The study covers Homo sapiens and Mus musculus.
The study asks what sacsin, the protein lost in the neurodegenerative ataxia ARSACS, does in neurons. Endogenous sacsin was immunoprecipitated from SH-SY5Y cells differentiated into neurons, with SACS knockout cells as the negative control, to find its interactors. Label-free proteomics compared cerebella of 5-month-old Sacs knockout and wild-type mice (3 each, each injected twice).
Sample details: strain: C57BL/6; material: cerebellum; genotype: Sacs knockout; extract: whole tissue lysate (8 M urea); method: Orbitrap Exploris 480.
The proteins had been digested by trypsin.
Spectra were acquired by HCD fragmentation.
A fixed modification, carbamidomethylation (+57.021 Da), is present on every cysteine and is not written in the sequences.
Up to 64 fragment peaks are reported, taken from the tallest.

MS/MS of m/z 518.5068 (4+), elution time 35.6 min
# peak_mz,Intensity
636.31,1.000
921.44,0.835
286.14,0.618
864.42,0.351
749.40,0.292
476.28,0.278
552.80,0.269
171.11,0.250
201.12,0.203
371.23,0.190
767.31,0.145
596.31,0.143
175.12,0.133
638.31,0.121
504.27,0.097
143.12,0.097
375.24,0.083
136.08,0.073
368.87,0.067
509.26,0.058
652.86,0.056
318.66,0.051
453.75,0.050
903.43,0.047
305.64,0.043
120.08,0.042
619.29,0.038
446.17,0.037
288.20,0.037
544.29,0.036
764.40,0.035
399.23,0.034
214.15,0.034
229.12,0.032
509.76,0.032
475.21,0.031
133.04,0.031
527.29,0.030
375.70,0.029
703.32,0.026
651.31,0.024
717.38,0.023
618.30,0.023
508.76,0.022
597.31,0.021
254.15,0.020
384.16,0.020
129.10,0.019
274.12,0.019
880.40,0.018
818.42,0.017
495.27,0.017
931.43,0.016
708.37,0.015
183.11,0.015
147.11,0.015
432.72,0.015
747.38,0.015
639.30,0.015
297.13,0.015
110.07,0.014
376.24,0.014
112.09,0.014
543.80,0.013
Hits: {"M[+15.9949]RNGYELSPTAAANFTRR": "90%"}
Formula: C87H139N29O28S | Calculated monoisotopic mass: 2070.0065 Da | Error: -4.1 ppm | Bond coverage: 8 of 17
Fragment ions: {"175.12": "y1 +R", "453.75": "y8²⁺", "504.27": "y9²⁺ +T", "552.80": "y10²⁺ +P", "368.87": "y10³⁺", "596.31": "y11²⁺ +S", "652.86": "y12²⁺ +L", "717.38": "y13²⁺ +E", "475.21": "b4", "767.31": "b6 +YE", "384.16": "b6²⁺", "880.40": "b7 +L", "747.38": "y6-NH3", "818.42": "y7-NH3", "495.27": "y9-H2O²⁺", "543.80": "y10-H2O²⁺", "544.29": "y10-NH3²⁺", "708.37": "y13-H2O²⁺", "703.32": "b6-CH4SO", "903.43": "b8-CH4SO", "112.09": "Imm-R-NH3", "120.08": "Imm-F", "136.08": "Imm-Y"}
Probable second peptide in the scan: LGDICTSLR (2+, m/z 517.77): b2 171.11, b3 286.14, y2 288.20, y4 476.28, y5 636.31, y6 749.40, y7 864.42, y8 921.44